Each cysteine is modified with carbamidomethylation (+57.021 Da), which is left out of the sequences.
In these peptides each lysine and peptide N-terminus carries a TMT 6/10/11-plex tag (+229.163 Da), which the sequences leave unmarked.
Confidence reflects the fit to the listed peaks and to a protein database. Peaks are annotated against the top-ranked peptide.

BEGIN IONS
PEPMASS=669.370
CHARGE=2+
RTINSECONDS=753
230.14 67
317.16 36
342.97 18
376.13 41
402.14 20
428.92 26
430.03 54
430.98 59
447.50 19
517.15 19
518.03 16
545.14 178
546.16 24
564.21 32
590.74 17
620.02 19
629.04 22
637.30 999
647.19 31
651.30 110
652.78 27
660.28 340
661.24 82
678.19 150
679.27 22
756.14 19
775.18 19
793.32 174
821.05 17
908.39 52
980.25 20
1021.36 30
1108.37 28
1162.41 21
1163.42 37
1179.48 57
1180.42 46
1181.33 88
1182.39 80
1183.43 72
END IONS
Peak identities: 376.13 y1; 564.21 y3; 678.19 y4; 793.32 y5; 908.39 y6; 1021.36 y7; 317.16 b1; 430.03 b2; 545.14 b3; 402.14 a2; 517.15 a3; 679.27 y4 isotope
Candidates: {"SIDDNSTK": "99%"}
Monoisotopic mass: 1336.7240 Da
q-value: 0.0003
Taxon: Homo sapiens
Residues the ladder does not order: S6-T7

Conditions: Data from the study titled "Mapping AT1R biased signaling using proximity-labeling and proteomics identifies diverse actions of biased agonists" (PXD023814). Taxon: Homo sapiens. Conditions of this sample: material: cells (streptavidin-enriched proximity-labeled proteins); genotype: doxycycline-inducible AT1R-APEX overexpression; extract: biotin-streptavidin enrichment; method: TMT multiplexed labeling, Orbitrap. The proteins were cleaved with trypsin. The technique used to fragment the peptides was CID. Fragment m/z values are accurate only to about 0.5.